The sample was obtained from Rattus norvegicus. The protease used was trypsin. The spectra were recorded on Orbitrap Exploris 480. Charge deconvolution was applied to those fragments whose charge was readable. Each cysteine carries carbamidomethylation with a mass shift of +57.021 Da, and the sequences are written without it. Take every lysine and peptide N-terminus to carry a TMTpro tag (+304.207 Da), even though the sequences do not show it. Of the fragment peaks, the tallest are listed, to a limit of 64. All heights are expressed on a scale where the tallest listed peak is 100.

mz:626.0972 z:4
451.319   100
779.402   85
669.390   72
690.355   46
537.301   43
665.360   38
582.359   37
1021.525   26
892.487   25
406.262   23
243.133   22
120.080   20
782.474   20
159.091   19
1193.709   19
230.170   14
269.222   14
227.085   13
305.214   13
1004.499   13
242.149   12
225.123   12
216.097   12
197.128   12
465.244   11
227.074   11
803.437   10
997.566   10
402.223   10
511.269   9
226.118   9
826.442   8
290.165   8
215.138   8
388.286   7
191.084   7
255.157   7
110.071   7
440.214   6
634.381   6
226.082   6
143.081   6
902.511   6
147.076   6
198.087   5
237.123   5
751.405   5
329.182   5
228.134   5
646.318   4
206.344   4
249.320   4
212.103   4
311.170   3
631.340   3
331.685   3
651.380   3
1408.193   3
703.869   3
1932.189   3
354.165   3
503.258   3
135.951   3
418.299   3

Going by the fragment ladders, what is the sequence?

The uncharged mass of the precursor at m/z 626.0972 (4+) is 2500.360 Da.

y-ion ladder, read starting at the C-terminus, from H2O plus a proton (19.018):
y1 451.319: +432.301 = K(+304.21)
y2 582.359: +131.040 = M
y3 669.390: +87.031 = S
y4 782.474: +113.084 = L/I
y6 997.566: +215.092 = tentatively N + T, or Q + S, order unknown
From the final y ion to the whole peptide (MH+): 1503.80 = an unresolved gap

b fragments, read from the N-terminus, starting with one proton (1.007):
b1 406.262: +405.255 = T with the terminal +304.21
b2 537.301: +131.039 = M
b3 665.360: +128.059 = Q
b4 779.402: +114.042 = N
b5 892.487: +113.085 = L/I
b6 1021.525: +129.038 = E

The complement of y 997.566 lies 483.28 from b 1021.525: an unresolved gap

That gives TMQNLE[483.28 Da][215.092 Da]LSMK; these steps do not settle the rest. L is written for L/I.

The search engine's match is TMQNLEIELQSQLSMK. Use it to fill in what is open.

483.28 Da is IELQ, whose residues add up to 483.269.
215.092 Da is SQ, whose residues add up to 215.091.
The peptide's calculated mass is 2500.353 Da.

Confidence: 99%
Ion assignments: int. QS-H2O 198.087 | int. LE-CO 215.138 | int. QS 216.097 | int. LE-H2O 225.123 | int. NL 228.134 | int. LQ 242.149 | int. LE 243.133 | cleaved tag 305.214 | int. LQS-H2O 311.170 | int. LQS 329.182 | b1 406.262 | y1 451.319 | b2 537.301 | y2 582.359 | y3-H2O 651.380 | b3 665.360 | y3 669.390 | a4 751.405 | b4 779.402 | y4 782.474 | b5 892.487 | y6 997.566 | b6-NH3 1004.499 | b6 1021.525